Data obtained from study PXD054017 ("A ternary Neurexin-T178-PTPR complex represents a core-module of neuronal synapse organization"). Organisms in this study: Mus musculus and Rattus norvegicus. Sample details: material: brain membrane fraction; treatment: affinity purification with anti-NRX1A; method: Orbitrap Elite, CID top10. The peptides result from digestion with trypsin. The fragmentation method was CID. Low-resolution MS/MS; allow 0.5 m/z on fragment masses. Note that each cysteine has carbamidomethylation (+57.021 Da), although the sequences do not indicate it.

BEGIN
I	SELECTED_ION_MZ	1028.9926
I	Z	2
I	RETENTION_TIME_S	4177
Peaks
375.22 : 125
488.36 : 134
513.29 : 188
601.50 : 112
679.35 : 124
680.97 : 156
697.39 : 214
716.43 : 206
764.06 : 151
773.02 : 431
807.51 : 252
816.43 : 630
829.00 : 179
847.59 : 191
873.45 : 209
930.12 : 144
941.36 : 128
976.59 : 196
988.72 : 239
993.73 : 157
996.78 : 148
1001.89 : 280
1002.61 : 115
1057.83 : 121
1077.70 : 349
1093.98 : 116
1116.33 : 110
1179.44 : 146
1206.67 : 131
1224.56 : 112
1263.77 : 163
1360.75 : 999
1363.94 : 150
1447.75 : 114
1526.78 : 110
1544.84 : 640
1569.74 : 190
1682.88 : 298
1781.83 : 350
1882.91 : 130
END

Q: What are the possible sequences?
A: [Gln->pyro-Glu]-QSLNSPSPGETEMDLLVTR
Certainty: 99%

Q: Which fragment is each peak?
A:
375.22: y3
488.36: y4
601.50: y5
716.43: y6
847.59: y7
976.59: y8
1077.70: y9
1206.67: y10
1263.77: y11
1360.75: y12
680.97: y12²⁺
1447.75: y13
1544.84: y14
773.02: y14²⁺
816.43: y15²⁺
873.45: y16²⁺
930.12: y17²⁺
513.29: b5
697.39: b7
1569.74: b15
1682.88: b16
1781.83: b17
1882.91: b18
1526.78: y14-H2O
764.06: y14-H2O²⁺
807.51: y15-H2O²⁺
679.35: b7-H2O

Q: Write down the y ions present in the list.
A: y3, y4, y5, y6, y7, y8, y9, y10, y11, y12, y13, y14, y15, y16 and y17.

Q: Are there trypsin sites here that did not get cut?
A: No, none.

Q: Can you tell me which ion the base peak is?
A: m/z 1360.75: y12, the last 12 residues (PGETEMDLLVTR), charge 1+.